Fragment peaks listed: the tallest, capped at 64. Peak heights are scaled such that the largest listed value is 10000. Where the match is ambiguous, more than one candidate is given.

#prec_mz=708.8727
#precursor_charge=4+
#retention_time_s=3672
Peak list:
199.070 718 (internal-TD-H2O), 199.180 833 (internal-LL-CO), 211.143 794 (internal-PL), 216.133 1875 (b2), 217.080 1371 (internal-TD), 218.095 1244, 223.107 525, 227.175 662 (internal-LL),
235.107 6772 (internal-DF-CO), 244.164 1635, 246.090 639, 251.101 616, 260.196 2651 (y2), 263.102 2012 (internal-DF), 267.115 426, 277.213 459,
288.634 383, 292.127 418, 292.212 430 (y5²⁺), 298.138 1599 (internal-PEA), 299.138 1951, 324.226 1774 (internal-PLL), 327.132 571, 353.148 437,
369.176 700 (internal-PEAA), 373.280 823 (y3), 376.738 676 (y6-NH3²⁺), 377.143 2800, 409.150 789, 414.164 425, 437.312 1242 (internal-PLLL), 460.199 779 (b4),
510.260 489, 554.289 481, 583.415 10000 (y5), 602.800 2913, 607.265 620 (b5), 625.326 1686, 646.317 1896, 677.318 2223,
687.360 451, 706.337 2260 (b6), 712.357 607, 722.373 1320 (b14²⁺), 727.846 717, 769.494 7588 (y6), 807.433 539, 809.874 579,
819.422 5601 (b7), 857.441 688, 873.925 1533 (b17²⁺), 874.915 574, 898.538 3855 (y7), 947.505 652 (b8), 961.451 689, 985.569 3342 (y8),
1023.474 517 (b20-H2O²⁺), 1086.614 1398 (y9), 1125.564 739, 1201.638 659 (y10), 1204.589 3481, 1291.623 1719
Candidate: SKEDFVIKPEAAGASTDTSEWPLLLK - confident, 99%
Modifications: none
Formula: C128H202N30O42
Calculated mass: 2831.4593 Da
Error: +0.8 ppm
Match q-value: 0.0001
Measured neutral mass: 2831.462 Da
Residues the ladder does not order: S1-K2, E3-D4, P9-A14, S15-T16, P22-L23, L25-K26

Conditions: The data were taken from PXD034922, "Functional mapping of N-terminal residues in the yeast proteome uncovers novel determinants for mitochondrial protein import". Sample from Saccharomyces cerevisiae. Proteolysis was carried out with trypsin. Recorded with HCD fragmentation (instrument: Q Exactive).